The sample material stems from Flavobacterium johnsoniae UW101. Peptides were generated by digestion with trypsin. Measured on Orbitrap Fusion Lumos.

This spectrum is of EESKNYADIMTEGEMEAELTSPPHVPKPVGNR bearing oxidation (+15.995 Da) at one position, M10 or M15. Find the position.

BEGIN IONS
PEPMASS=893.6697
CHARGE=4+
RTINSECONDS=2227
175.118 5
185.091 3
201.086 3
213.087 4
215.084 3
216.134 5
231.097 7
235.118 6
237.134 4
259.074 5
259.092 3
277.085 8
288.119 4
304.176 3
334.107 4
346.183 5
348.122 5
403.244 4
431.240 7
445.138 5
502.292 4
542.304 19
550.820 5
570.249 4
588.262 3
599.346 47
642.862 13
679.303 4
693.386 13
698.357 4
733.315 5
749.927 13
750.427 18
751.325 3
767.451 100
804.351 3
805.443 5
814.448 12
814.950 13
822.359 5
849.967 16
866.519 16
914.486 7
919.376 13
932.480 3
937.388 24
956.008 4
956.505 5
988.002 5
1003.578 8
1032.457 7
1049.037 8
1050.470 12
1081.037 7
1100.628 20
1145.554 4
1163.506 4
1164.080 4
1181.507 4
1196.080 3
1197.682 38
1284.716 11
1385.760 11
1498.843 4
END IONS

The site is M15: EESKNYADIMTEGEM(ox)EAELTSPPHVPKPVGNR. M15, not M10, is consistent with y18++ at 988.002, y20++ at 1081.037 and b10 at 1181.507.

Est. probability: 99%
Assigned peaks:
mz,ion
175.118,y1
185.091,internal-SP
201.086,internal-EA
216.134,internal-SK
231.097,a2
235.118,internal-PH
237.134,internal-HV
259.074,internal-EM(ox)-H2O
259.092,b2
277.085,internal-EM(ox)
288.119,internal-TEG
334.107,internal-GEM(ox)
346.183,y3
348.122,internal-M(ox)EA
431.240,internal-PPHV
502.292,y9++
542.304,y5
550.820,y10++
570.249,b5-H2O
588.262,b5
599.346,y11++
642.862,y12++
693.386,y13++
733.315,b6-H2O
749.927,y14++
750.427,y7-NH3
751.325,b6
767.451,y7
804.351,b7-H2O
805.443,y15-H2O++
814.448,y15++
814.950,y15++ M+1
822.359,b7
849.967,y16++
866.519,y8
914.486,y17++
919.376,b8-H2O
937.388,b8
956.008,y18-CH4SO++
956.505,y18-CH4SO++ M+1
988.002,y18++
1003.578,y9
1032.457,b9-H2O
1049.037,y20-CH4SO++
1050.470,b9
1081.037,y20++
1100.628,y10
1145.554,y21++
1163.506,b10-H2O
1164.080,y22-CH4SO++
1181.507,b10
1196.080,y22++
1197.682,y11
1284.716,y12
1385.760,y13
1498.843,y14